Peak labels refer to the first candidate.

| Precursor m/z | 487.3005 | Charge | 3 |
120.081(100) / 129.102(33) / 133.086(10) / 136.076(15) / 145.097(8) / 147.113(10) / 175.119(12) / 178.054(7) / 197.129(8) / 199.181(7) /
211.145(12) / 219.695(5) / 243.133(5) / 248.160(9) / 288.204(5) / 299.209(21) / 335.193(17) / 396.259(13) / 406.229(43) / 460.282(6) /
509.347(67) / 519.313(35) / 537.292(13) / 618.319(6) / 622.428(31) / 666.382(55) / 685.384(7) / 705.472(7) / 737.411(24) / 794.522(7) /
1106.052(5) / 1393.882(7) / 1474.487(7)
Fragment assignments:
147.11: y1
248.16: y2
335.19: y3
406.23: y4
519.31: y5
666.38: y6
737.41: y7
299.21: b3
396.26: b4
509.35: b5
622.43: b6
794.52: b8
129.10: y1-H2O
705.47: b7-H2O
211.15: int LP
120.08: immonium F
Peptide candidates:
#1 KGLPLLTAFLASTK | 0.99
Elemental formula: C69H118N16O18
Monoisotopic mass: 1458.8810 Da
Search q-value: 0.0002
Organism: Trypanosoma brucei
Residues the ladder does not order: K1-L3

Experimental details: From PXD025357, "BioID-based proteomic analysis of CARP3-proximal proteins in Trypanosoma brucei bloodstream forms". Organism: Trypanosoma brucei. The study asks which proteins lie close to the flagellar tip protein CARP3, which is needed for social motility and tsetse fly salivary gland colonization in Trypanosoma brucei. Experimental condition: material: cells; time: bloodstream form. The sample was digested using trypsin. Measurements were performed with Q Exactive as the instrument. These are deconvoluted peaks, so an ion of higher charge, the precursor included, can appear at its 1+ m/z.